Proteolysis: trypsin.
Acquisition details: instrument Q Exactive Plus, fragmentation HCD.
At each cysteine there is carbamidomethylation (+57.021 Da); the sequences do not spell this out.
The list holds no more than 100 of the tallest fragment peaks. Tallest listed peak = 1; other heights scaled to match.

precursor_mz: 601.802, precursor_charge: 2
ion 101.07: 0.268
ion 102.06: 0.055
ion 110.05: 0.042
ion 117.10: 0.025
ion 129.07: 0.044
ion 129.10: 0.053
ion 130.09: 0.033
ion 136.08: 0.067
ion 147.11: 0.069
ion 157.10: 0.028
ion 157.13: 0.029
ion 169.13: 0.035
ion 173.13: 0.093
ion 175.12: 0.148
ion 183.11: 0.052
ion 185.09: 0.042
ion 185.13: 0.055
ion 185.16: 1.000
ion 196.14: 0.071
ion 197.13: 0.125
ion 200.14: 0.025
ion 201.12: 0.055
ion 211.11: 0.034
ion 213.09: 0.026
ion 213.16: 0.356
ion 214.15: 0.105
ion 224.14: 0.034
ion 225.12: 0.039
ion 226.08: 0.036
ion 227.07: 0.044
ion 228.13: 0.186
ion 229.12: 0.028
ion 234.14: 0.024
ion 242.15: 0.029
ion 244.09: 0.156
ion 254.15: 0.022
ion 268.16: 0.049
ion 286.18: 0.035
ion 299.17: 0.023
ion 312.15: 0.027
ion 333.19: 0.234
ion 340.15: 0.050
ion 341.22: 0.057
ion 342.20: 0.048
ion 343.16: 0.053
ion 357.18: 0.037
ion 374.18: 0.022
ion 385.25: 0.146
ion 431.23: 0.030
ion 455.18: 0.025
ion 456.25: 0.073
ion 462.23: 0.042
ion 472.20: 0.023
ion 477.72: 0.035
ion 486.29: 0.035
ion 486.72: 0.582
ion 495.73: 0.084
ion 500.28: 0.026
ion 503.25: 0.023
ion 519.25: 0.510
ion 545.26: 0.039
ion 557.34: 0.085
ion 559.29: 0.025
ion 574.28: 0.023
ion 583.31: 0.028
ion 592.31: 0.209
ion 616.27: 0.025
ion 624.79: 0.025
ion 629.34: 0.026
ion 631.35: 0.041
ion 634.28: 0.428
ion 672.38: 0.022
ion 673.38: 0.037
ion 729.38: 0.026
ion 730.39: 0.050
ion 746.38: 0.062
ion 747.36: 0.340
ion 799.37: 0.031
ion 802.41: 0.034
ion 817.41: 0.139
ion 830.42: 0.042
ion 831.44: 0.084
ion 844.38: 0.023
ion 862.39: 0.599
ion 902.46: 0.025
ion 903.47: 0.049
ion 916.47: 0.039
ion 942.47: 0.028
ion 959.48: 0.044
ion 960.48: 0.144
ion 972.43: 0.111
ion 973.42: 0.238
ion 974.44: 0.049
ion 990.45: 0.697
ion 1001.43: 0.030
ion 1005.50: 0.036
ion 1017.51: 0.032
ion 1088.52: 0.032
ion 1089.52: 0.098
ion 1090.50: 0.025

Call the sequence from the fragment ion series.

Precursor m/z 601.802, charge 2+, neutral mass 1201.589 Da.

y ladder from the C-terminus, baseline water + proton = 19.018:
y1 175.12: +156.10 = R
y3 333.19: +158.07 = a mass that would fit A + S, or G + T
y4 462.23: +129.04 = E
y5 519.25: +57.02 = G
y6 634.28: +115.03 = D
y7 747.36: +113.08 = L/I
y8 862.39: +115.03 = D
y9 990.45: +128.06 = Q
y10 1089.52: +99.07 = V
Gap from the last y ion to MH+: 113.08 = L/I

The b ions, taken from the N-terminus, build up from a proton (1.007):
b2 213.16: +212.15 = a mass that would fit L/I + V
b3 341.22: +128.06 = Q
b4 456.25: +115.03 = D

These steps get as far as LVQDLDGE[gap 158.07]R, leaving the gaps open. L stands for leucine or isoleucine, which have the same mass.

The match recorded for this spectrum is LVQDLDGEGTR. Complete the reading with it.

The gap of 158.07 is GT, calculated 158.069.
Total: 1201.594 Da calculated, 1201.589 Da from the precursor.

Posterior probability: 99%
Peak assignments: y1+ = 175.12; y3+ = 333.19; y4+ = 462.23; y5+ = 519.25; y6+ = 634.28; y7+ = 747.36; y7++ = 374.18; y8+ = 862.39; y9+ = 990.45; y9++ = 495.73; y10+ = 1089.52; y10++ = 545.26; b2+ = 213.16; b3+ = 341.22; b4+ = 456.25; y6-H2O+ = 616.27; y8-H2O+ = 844.38; y9-H2O+ = 972.43; y9-NH3+ = 973.42; y9-H2O++ = 486.72; a2+ = 185.16; internal-VQ-CO = 200.14; internal-DL-CO = 201.12; internal-VQ = 228.13; internal-DL = 229.12; internal-QD = 244.09; internal-VQD = 343.16; internal-QDL = 357.18; internal-QDLD = 472.20; immonium Q = 101.07; immonium E = 102.06